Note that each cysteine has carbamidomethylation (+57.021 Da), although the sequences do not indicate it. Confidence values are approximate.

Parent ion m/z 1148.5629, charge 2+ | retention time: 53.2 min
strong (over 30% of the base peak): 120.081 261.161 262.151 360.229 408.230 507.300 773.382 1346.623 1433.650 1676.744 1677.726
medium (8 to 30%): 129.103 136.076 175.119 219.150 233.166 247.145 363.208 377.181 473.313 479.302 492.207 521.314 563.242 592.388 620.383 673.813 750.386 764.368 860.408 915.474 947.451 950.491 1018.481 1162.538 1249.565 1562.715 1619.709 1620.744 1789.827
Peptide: FLFVLGGESPSGSASSPLADDSR - 0.99
Mods: none; Calculated mass: 2295.1019 Da; From protein: Kelch-like protein 34 (KLHL34, Q8N239); Protein positions: 367-389; Species: Homo sapiens; Precursor neutral mass: 2295.111 Da
Fragment ions:
imm. F: 120.081
y1: 175.119
int FV-CO: 219.150
a2: 233.166
int FV: 247.145
b2: 261.161
y2: 262.151
int LFV: 360.229
y3: 377.181
b3: 408.230
int LFVL: 473.313
a4: 479.302
y4: 492.207
b4: 507.300
y5: 563.242
a5: 592.388
b5: 620.383
y14 2+: 673.813
y7: 773.382
y8: 860.408
y9: 947.451
b9: 950.491
y10: 1018.481
y12: 1162.538
y13: 1249.565
y14: 1346.623
y15: 1433.650
y16: 1562.715
y17: 1619.709
y18: 1676.744
y19: 1789.827

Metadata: Organism(s): Homo sapiens. Fragmentation mode: HCD.